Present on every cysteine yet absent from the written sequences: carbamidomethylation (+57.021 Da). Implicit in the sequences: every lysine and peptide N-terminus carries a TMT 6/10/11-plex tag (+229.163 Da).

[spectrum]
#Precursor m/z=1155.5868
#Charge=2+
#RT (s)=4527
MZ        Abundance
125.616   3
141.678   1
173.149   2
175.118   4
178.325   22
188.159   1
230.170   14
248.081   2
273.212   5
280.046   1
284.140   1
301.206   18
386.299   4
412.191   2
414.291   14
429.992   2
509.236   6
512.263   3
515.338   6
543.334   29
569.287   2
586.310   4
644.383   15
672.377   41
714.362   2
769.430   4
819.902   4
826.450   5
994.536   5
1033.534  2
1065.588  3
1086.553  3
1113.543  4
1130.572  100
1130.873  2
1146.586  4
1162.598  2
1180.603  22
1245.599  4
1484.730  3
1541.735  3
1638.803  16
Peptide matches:
* ALEEPGPAADPTAFQGPWAR: 99%
Modified residues: only the fixed ones
Formula: C102[13C]4H157N26[15N]O31
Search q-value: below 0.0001
Species: Homo sapiens
Order not shown by the fragments: P7-A8, P11-F14, G16-A19
Fragment annotation: 175.118 = y1, 230.170 = intact tag, 273.212 = a1, 284.140 = int(PW), 301.206 = b1, 386.299 = a2, 414.291 = b2, 509.236 = int(PGPAAD), 512.263 = y4-NH3, 515.338 = a3, 543.334 = b3, 569.287 = y5-NH3, 586.310 = y5, 644.383 = a4, 672.377 = b4, 714.362 = y6, 769.430 = b5, 819.902 = y16^2, 826.450 = b6, 994.536 = b8, 1065.588 = b9, 1113.543 = y10-NH3, 1130.572 = y10, 1146.586 = precursor-H2O^2, 1162.598 = b10-H2O, 1180.603 = b10, 1245.599 = y11, 1484.730 = y14, 1541.735 = y15, 1638.803 = y16

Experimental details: The sample was prepared from Homo sapiens. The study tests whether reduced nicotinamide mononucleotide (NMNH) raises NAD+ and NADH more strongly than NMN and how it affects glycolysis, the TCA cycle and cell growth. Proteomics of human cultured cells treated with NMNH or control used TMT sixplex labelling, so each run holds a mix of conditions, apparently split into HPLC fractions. Conditions of this sample: material: cultured cells. The protease here was trypsin. For these measurements the instrument was Orbitrap Fusion Lumos and fragmentation was done by HCD.